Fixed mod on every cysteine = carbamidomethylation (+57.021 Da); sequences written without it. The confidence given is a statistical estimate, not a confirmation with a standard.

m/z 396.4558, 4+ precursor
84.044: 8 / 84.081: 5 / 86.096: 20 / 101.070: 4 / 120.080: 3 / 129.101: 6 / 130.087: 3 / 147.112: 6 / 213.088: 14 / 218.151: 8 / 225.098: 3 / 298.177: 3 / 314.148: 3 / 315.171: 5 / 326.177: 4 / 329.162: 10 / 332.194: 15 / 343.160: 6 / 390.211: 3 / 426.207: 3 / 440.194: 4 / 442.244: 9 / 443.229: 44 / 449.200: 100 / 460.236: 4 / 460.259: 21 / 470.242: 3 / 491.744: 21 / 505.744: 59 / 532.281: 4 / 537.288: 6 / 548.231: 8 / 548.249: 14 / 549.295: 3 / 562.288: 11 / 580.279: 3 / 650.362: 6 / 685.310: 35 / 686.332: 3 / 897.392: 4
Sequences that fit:
1) FREDHPDLIQNAK [0.99]
Molecular formula: C69H107N21O22; Error: +2.6 ppm; Bond coverage: 8 of 12; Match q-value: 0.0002; Precursor neutral mass: 1581.794 Da; Residues whose order the peaks leave open: F1-D4, P6-D7
Fragment matches: 147.112 (y1); 218.151 (y2); 332.194 (y3); 460.259 (y4); 548.249 (b4); 685.310 (b5); 343.160 (b5++); 897.392 (b7); 449.200 (b7++); 505.744 (b8++); 562.288 (b9++); 130.087 (y1-NH3); 315.171 (y3-NH3); 442.244 (y4-H2O); 443.229 (y4-NH3); 440.194 (b7-H2O++); 213.088 (PD internal); 314.148 (QNA internal); 84.044 (immonium E-H2O); 84.081 (immonium K-NH3); 86.096 (immonium L/I); 101.070 (immonium Q); 120.080 (immonium F)

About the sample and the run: Organism of origin: Homo sapiens. Sample conditions: strain: 585A1 induced pluripotent stem cell line; material: cells. The digesting enzyme was trypsin. MS instrument: TripleTOF 5600.